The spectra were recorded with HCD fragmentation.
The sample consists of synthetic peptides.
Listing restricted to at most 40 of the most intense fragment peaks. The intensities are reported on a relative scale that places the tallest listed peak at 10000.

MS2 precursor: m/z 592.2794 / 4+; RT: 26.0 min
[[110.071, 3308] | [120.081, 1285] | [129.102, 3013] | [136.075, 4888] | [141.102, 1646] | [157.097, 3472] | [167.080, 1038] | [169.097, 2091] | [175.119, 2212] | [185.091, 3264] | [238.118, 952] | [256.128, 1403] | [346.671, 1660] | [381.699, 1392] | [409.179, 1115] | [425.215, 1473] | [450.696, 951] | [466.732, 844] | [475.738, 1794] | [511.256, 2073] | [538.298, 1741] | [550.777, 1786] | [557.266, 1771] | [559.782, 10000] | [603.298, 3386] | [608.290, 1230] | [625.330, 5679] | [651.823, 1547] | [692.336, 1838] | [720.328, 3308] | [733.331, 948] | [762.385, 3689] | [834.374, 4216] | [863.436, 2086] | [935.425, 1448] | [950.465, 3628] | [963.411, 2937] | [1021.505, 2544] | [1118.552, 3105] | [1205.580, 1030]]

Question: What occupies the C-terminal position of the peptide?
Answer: Arginine, written R.

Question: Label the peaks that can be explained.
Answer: 175.119 y1 +R | 425.215 y3 +SY | 538.298 y4 +L | 625.330 y5 +S | 762.385 y6 +H | 381.699 y6++ | 863.436 y7 +T | 950.465 y8 +S | 475.738 y8++ | 1021.505 y9 +A | 511.256 y9++ | 1118.552 y10 +P | 559.782 y10++ | 1205.580 y11 +S | 603.298 y11++ | 651.823 y12++ +P | 557.266 b5 | 720.328 b6 +Y | 834.374 b7 +N | 963.411 b8 +E | 466.732 y8-H2O++ | 550.777 y10-H2O++ | 409.179 b7-NH3++ | 692.336 a6 | 935.425 a8 | 141.102 internal-PA-CO | 157.097 internal-PS-CO | 167.080 internal-PS-H2O | 169.097 internal-PA | 185.091 internal-PS | 238.118 internal-SPA-H2O | 256.128 internal-SPA | 110.071 H immonium | 136.075 Y immonium

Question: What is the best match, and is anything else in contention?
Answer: TPRDSYNETPSPASTHSLSYR
Estimated confidence: 0.99
Alternatives: none close

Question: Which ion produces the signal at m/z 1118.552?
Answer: The identity of the m/z 1118.552 peak is y10: the last 10 residues (PASTHSLSYR), charge 1+.

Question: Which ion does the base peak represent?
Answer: m/z 559.782 represents y10++, namely the last 10 residues (PASTHSLSYR), charge 2+.

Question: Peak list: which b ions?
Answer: b5, b6, b7 and b8.